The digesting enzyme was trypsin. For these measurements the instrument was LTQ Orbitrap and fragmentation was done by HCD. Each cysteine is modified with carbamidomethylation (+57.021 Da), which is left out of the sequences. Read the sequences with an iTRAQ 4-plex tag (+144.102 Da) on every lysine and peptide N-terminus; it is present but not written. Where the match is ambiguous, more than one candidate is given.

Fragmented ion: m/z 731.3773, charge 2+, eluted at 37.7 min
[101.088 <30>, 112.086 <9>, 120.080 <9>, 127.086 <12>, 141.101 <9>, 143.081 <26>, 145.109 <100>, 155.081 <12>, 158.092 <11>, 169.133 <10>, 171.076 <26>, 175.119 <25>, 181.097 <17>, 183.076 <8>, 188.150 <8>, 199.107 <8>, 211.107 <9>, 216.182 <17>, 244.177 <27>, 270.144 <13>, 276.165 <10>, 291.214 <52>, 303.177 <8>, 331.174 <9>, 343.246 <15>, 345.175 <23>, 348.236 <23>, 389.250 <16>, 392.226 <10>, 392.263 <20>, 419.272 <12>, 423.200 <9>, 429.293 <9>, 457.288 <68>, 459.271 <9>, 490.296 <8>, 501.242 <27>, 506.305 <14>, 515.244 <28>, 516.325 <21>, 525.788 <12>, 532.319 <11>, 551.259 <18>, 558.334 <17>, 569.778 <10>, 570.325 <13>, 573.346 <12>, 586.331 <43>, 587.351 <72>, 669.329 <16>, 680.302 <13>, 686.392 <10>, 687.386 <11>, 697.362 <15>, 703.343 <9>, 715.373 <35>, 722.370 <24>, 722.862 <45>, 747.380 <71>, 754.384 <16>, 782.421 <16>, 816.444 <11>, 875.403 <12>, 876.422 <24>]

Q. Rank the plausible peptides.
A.
* VVNEECPTITR | 0.99

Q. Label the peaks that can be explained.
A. 175.119 [y(1) +R] | 276.165 [y(2) +T] | 389.250 [y(3) +I] | 490.296 [y(4) +T] | 587.351 [y(5) +P] | 747.380 [y(6) +C] | 876.422 [y(7) +E] | 244.177 [b(1) +V] | 343.246 [b(2) +V] | 457.288 [b(3) +N] | 586.331 [b(4) +E] | 715.373 [b(5) +E] | 875.403 [b(6) +C] | 158.092 [y(1)-NH3] | 570.325 [y(5)-NH3] | 697.362 [b(5)-H2O] | 216.182 [a(1)] | 429.293 [a(3)] | 558.334 [a(4)] | 722.370 [precursor-H2O 2+] | 722.862 [precursor-NH3 2+] | 181.097 [PT-H2O internal] | 199.107 [PT internal] | 112.086 [immonium R-NH3] | 145.109 [intact tag]

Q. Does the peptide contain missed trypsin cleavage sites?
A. The peptide contains none.

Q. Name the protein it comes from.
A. Adipocyte enhancer-binding protein 1 (AEBP1, Q8IUX7), residues 576 to 586.